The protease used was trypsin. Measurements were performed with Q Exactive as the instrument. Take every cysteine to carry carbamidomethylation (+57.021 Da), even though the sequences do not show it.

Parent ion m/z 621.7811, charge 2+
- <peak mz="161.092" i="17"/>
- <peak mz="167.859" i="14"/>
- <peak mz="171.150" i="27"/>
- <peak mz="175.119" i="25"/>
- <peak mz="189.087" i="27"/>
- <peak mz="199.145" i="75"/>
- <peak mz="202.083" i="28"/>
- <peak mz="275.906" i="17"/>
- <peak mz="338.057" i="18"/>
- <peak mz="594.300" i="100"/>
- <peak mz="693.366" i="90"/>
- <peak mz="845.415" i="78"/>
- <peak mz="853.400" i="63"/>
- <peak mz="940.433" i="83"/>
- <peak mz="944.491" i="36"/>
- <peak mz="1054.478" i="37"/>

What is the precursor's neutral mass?
Using (m/z − 1.00728) × 2, the mass is 1241.548 Da.

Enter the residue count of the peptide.
Residue count: 11.

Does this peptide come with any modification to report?
No reportable modification.

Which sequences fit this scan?
TSNSCVNSAFR (prob. 99%)

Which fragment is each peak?
175.119 y1 | 594.300 y5 | 693.366 y6 | 853.400 y7 | 940.433 y8 | 1054.478 y9 | 189.087 b2 | 161.092 a2 | 202.083 SN internal

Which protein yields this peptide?
Plant heme peroxidase family profile domain-containing protein (THAPSDRAFT_21683, B8BXD7, Thalassiosira pseudonana), residues 307 to 317.

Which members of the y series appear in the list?
y1, y5, y6, y7, y8 and y9.

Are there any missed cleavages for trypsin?
Count: 0.